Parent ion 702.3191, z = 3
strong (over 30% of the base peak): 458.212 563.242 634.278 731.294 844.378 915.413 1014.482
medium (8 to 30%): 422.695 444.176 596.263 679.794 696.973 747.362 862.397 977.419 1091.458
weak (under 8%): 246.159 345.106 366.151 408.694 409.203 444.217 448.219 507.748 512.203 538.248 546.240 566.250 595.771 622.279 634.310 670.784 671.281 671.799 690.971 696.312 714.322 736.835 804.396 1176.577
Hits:
  [Carbamidomethyl]-GDRSEELAVNDDLADSDAR (60%)
Neutral mass: 2103.935 Da
Fragment assignments: 246.16 y2; 345.11 int. NDD; 366.15 b6 2+; 422.70 b7 2+; 448.22 y4; 458.21 b8 2+; 507.75 b9 2+; 546.24 y10 2+; 563.24 y5; 595.77 y11 2+; 622.28 b11 2+; 634.28 y6; 670.78 b12-H2O 2+; 671.28 b12-NH3 2+; 679.79 b12 2+; 696.31 precursor-H2O 3+; 731.29 b6; 747.36 y7; 844.38 b7; 862.40 y8; 915.41 b8; 977.42 y9; 1014.48 b9; 1091.46 y10

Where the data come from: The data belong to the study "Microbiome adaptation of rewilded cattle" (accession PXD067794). The sample was obtained from Bos taurus. Sample details: material: feces; setting: rewilded free-ranging herd, forest and coastal foraging; extract: microbial cell protein, in-gel tryptic digest. Digestion protease: trypsin. Analysis was carried out on timsTOF Pro.